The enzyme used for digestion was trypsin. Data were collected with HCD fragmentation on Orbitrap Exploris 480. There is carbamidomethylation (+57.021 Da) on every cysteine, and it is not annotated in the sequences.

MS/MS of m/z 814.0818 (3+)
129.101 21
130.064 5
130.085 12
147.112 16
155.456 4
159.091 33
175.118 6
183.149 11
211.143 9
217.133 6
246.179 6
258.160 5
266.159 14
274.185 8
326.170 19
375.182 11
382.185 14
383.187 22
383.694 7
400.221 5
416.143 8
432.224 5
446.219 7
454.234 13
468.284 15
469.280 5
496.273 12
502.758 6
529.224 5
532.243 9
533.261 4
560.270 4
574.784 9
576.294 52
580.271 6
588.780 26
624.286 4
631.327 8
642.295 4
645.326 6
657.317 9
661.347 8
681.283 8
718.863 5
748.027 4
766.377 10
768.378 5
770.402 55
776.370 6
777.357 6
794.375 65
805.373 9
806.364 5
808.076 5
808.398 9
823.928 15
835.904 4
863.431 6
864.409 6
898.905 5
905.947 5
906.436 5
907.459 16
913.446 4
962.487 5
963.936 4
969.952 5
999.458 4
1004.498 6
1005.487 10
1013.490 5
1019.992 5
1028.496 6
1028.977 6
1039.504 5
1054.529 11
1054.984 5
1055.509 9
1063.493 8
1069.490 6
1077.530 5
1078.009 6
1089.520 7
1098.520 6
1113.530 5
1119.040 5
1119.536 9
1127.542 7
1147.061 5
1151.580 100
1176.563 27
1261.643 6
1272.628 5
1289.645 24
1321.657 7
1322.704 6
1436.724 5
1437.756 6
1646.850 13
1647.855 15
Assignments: 129.101 -> y(1)-H2O+, 130.085 -> y(1)-NH3+, 147.112 -> y(1)+, 183.149 -> internal IP-CO, 211.143 -> internal IP, 246.179 -> y(2)+, 266.159 -> b(2)+, 326.170 -> internal PLD, 382.185 -> internal PFH, 383.187 -> internal PLDG, 446.219 -> b(8)++, 454.234 -> y(7)++, 496.273 -> internal PLDGI, 502.758 -> b(9)++, 560.270 -> b(10)++, 576.294 -> y(9)++, 580.271 -> b(11)-NH3++, 588.780 -> b(11)++, 642.295 -> internal PFHPY, 645.326 -> b(12)++, 661.347 -> y(11)++, 681.283 -> b(6)+, 718.863 -> y(12)++, 766.377 -> a(7)+, 770.402 -> y(6)+, 776.370 -> b(7)-H2O+, 777.357 -> b(7)-NH3+, 794.375 -> b(7)+, 808.076 -> precursor-H2O+++, 808.398 -> precursor-NH3+++, 823.928 -> y(14)++, 835.904 -> b(15)++, 907.459 -> y(7)+, 1004.498 -> b(9)+, 1054.529 -> y(8)+, 1089.520 -> b(19)-NH3++, 1119.536 -> b(10)+, 1151.580 -> y(9)+, 1176.563 -> b(11)+, 1261.643 -> a(12)+, 1272.628 -> b(12)-NH3+, 1289.645 -> b(12)+, 1436.724 -> y(12)+, 1646.850 -> y(14)+, 1647.855 -> y(14)+ 13C
What it could be:
1) HKDENGIPLDGIPFHPYYTVK (almost certain, 99%)
Modified residues: none | Formula: C114H166N28O32 | Monoisotopic mass: 2439.2223 Da | Mass error: +0.5 ppm | Intensity explained: 66% | Cleavages seen: 13 of 20 | Stretches of unproven order: H1-K2, D3-G6, P16-T19